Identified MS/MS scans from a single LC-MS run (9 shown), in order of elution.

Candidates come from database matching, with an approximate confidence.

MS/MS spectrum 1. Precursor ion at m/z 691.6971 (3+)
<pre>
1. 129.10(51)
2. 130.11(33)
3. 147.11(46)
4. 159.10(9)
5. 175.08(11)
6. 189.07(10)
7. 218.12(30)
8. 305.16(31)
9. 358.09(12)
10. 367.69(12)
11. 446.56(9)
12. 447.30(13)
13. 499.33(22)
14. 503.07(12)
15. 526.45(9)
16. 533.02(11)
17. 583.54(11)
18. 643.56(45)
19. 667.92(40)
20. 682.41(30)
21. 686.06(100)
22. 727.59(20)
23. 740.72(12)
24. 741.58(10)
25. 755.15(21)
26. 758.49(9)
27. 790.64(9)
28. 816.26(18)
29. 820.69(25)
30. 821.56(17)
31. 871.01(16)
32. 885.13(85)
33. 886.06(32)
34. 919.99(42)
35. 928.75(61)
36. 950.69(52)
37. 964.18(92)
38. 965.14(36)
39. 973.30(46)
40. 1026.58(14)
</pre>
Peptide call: TSSTSRPASLPRVPAMESAK
P(correct): 90%
Alternative assignments: none
Assignments: y1 (147.11), y2 (218.12), y3 (305.16), y12^2 (643.56), y14^2 (727.59), b2 (189.07), b15^2 (755.15), b16^2 (820.69), b17^2 (885.13), b18^2 (928.75), b19^2 (964.18), y1-H2O (129.10), prec-H2O^3 (686.06)

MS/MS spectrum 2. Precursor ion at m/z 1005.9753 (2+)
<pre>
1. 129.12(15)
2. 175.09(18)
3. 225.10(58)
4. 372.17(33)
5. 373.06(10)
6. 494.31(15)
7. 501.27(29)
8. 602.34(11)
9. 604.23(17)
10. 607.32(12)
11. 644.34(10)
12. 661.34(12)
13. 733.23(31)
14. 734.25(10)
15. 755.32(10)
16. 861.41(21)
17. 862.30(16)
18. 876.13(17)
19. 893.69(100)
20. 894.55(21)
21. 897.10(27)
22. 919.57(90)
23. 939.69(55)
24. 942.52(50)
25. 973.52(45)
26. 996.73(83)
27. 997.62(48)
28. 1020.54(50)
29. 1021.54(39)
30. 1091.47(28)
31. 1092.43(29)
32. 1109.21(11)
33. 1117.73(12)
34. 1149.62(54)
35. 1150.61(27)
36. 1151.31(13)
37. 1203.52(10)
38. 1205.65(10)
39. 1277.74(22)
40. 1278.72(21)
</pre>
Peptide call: AAETHFGFETVSEGEKGSK
P(correct): 90%
Alternative assignments: none
Assignments: y10 (1021.54), y11 (1150.61), b8 (861.41), b10 (1091.47), b12 (1277.74), y1-H2O (129.12), prec-H2O^2 (996.73), b12 13C (1278.72)

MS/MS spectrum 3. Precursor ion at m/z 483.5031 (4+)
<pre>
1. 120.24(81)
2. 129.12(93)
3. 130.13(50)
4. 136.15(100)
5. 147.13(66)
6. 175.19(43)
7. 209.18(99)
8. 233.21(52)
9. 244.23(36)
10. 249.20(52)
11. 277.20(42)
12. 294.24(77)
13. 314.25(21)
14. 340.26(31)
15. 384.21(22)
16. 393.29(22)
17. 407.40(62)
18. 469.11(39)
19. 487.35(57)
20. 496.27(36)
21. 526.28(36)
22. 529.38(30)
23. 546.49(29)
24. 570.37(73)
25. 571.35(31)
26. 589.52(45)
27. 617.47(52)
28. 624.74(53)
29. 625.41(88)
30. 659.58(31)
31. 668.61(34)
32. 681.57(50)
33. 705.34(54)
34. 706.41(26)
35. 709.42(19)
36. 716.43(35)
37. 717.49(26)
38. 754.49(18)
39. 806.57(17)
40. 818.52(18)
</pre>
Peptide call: AHMESNKHLEALYLFK
P(correct): 99%
Alternative assignments: none
Assignments: y1 (147.13), y2 (294.24), y3 (407.40), y4 (570.37), y6 (754.49), b2 (209.18), b3 (340.26), b10^2 (589.52), b10^3 (393.29), b11^2 (624.74), b12^2 (681.57), y1-H2O (129.12), Imm-F (120.24), Imm-Y (136.15), y4 13C (571.35)

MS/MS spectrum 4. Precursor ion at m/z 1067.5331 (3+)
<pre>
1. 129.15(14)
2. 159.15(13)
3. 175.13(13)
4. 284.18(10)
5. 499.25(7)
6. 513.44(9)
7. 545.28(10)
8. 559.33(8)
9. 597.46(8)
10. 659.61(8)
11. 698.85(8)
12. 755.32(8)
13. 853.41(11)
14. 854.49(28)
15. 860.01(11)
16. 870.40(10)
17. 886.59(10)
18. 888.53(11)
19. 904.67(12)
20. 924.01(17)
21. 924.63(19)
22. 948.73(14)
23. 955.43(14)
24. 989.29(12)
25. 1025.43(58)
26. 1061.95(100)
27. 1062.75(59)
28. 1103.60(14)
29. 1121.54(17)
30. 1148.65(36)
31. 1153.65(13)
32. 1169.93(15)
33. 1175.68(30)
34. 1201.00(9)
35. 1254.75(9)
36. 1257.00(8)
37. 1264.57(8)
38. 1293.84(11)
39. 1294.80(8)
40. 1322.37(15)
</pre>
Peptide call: SERLELSYQSVSAENLQLQHSLESSTHK
P(correct): 90%
Alternative assignments: none
Assignments: y2 (284.18), y5 (559.33), y8 (888.53), y9 (1025.43), y9^2 (513.44), y10 (1153.65), y17^2 (955.43), y23^2 (1293.84), b21^2 (1201.00), b22^2 (1257.00), y1-H2O (129.15), y8-H2O (870.40), b10-H2O (1175.68), prec-H2O^3 (1061.95)

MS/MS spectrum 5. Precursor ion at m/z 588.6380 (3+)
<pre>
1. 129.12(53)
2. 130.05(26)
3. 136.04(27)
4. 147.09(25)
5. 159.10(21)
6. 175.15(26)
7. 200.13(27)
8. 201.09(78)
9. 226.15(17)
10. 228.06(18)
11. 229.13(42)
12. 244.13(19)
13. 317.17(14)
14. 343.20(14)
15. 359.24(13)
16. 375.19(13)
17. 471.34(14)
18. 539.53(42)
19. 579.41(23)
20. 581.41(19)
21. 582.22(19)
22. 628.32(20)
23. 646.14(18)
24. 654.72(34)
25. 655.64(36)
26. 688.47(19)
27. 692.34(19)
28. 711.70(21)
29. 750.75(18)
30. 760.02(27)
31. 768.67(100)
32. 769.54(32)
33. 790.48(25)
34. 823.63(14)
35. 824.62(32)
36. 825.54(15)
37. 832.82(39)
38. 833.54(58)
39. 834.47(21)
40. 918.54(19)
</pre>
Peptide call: VENLFNEKCGEALGLK
P(correct): 99%
Alternative assignments: none
Assignments: y1 (147.09), y3 (317.17), y3^2 (159.10), y8 (790.48), y9 (918.54), y11^2 (581.41), y12^2 (654.72), y13^2 (711.70), y14^2 (768.67), y15^2 (832.82), b2 (229.13), b3 (343.20), b9^2 (539.53), y1-H2O (129.12), a2 (201.09)

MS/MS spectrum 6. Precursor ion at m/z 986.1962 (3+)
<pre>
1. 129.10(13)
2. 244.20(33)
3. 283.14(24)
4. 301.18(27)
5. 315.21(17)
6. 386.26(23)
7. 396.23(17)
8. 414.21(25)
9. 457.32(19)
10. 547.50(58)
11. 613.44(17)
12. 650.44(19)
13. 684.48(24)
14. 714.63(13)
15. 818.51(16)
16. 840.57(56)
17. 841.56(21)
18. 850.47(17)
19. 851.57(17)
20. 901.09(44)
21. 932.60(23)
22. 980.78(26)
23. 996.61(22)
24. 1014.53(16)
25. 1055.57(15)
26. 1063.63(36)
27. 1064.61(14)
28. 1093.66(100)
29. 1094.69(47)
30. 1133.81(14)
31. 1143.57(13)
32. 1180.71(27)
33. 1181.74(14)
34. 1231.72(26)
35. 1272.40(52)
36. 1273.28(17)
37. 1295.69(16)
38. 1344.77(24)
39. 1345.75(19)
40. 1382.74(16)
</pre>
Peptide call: GATALPLRAPDPAITESDSPGVGVAGVAAAPK
P(correct): 99%
Alternative assignments: none
Assignments: y2 (244.20), y3 (315.21), y4 (386.26), y5 (457.32), y7 (613.44), y8 (684.48), y10 (840.57), y12 (996.61), y13 (1093.66), y13^2 (547.50), y14 (1180.71), y15 (1295.69), y16 (1382.74), y27^2 (1272.40), b2 (129.10), b4 (301.18), b5 (414.21), b9 (851.57), b11 (1063.63), b13 (1231.72), b14 (1344.77), b19^2 (932.60), b4-H2O (283.14), b5-H2O (396.23), b12-NH3 (1143.57), y10 13C (841.56), b11 13C (1064.61), y13 13C (1094.69), y14 13C (1181.74), b14 13C (1345.75)

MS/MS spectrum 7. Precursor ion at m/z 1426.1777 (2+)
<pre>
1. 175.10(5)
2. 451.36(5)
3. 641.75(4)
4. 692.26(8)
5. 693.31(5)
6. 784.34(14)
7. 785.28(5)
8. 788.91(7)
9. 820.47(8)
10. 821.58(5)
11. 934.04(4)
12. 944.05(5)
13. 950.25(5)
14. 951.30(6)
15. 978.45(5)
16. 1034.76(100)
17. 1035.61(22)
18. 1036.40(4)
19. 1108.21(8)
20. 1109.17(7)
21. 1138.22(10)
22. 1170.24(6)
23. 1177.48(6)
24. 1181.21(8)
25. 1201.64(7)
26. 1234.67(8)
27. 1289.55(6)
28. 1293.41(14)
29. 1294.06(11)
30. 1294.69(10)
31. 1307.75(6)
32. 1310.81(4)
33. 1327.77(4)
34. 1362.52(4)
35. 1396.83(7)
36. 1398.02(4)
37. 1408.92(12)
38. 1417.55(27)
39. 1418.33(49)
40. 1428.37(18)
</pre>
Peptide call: HEALMSDLSAYGSSIQALREQAQSCR
P(correct): 90%
Alternative assignments: none
Assignments: y1 (175.10), y6 (692.26), y11 (1289.55), y14^2 (788.91), y19^2 (1034.76), y24^2 (1293.41), b4 (451.36), b7 (784.34), b13 (1362.52), b7 13C (785.28)

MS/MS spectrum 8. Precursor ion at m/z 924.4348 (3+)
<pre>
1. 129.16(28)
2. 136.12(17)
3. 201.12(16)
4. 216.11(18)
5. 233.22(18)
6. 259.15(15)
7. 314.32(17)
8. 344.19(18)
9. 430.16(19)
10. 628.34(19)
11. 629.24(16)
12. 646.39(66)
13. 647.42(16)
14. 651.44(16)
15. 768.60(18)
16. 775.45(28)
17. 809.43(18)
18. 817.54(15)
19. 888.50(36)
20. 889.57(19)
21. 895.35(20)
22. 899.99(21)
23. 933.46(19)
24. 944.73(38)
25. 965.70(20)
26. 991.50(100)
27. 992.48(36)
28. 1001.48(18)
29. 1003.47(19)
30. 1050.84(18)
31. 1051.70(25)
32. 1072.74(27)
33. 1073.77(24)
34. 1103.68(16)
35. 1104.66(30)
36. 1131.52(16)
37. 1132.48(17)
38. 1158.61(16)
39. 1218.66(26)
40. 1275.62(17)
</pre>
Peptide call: NTQLDLMSKEDFMNICIEPDTVSK
P(correct): 90%
Alternative assignments: none
Assignments: y6 (646.39), y7 (775.45), y8 (888.50), y9 (991.50), y10 (1104.66), y11 (1218.66), b2 (216.11), b3 (344.19), b11 (1275.62), y1-H2O (129.16), y6-H2O (628.34), b13-H2O^2 (768.60), b16-H2O^2 (933.46), y6 13C (647.42), y8 13C (889.57), y9 13C (992.48)

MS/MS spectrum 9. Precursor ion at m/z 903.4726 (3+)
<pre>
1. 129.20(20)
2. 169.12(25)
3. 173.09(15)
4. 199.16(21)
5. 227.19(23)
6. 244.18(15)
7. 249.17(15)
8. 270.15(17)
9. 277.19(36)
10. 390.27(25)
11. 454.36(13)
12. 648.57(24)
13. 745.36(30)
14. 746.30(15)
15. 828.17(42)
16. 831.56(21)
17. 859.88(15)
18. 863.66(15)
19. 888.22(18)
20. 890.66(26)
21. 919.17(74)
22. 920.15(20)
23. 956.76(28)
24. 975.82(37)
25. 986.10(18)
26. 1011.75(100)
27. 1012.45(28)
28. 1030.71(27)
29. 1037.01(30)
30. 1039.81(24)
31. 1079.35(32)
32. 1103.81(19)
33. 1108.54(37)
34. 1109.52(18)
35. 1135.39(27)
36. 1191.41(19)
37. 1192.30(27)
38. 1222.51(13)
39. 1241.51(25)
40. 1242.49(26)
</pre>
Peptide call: LYLLQQIGPNSFLIGGDSPDNKYR
P(correct): 90%
Alternative assignments: none
Assignments: y10 (1108.54), y16^2 (890.66), y17^2 (919.17), y18^2 (975.82), y19^2 (1039.81), y20^2 (1103.81), b2 (277.19), b3 (390.27), y19-H2O^2 (1030.71), a2 (249.17), y10 13C (1109.52)

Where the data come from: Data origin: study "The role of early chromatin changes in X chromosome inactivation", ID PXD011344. Species: Mus musculus. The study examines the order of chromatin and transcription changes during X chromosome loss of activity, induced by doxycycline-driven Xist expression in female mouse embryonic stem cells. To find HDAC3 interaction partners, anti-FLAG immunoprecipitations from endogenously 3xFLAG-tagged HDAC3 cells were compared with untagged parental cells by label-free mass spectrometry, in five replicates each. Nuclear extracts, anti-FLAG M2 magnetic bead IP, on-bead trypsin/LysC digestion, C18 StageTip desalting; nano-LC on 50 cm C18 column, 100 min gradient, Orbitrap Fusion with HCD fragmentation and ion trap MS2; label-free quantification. Conditions of this sample: strain: TX1072 female embryonic stem cell line or derived clone; material: embryonic stem cell nuclear extract; extract: anti-FLAG immunoprecipitation, on-bead digest. The protein sample was treated with trypsin for digestion. MS2 spectra: HCD, acquired on Orbitrap Fusion. Fragment tolerance: 0.5 m/z.